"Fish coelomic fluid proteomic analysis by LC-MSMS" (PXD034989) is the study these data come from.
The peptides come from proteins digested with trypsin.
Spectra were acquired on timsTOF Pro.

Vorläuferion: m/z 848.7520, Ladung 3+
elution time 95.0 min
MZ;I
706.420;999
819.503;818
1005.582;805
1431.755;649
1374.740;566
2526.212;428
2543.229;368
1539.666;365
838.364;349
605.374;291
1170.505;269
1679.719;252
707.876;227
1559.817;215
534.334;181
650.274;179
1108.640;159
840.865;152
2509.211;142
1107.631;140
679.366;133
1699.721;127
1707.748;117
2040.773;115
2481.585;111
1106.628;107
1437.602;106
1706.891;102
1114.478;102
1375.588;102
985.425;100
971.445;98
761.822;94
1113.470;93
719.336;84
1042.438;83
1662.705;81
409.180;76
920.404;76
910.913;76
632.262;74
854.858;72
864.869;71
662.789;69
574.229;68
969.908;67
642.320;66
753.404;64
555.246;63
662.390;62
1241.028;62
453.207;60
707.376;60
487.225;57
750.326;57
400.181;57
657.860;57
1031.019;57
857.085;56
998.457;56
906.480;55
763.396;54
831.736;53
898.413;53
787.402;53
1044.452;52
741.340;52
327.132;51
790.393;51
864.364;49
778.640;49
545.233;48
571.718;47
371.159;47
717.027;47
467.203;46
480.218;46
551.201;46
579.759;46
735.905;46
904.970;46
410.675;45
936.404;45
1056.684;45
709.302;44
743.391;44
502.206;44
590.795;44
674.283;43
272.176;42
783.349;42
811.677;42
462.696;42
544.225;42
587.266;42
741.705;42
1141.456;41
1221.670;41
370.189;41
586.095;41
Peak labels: 410.68: b8-H2O^2, 534.33: y4, 605.37: y5, 632.26: b6-H2O, 650.27: b6, 662.79: b14^2, 679.37: y12-NH3^2, 706.42: y6, 707.38: y13-H2O^2, 707.88: y13-NH3^2, 743.39: y14-NH3^2, 761.82: b16-NH3^2, 819.50: y7, 838.36: b8, 854.86: b17-NH3^2, 910.91: b18-H2O^2, 985.43: b9, 1005.58: y8, 1042.44: b10, 1106.63: y9, 1107.63: y9 isotope, 1108.64: y9 2nd isotope, 1113.47: b11, 1114.48: b11 isotope, 1170.51: b12, 1374.74: y12, 1431.76: y13, 1539.67: b16, 1559.82: y15, 1706.89: y16, 1707.75: b17-H2O
Peptide call: DKDGAYSTFGAGPGNTWLTAFVLR
Estimated confidence: almost certain, 99%
Molecular formula: C116H170N30O35
Calculated monoisotopic mass: 2543.2445 Da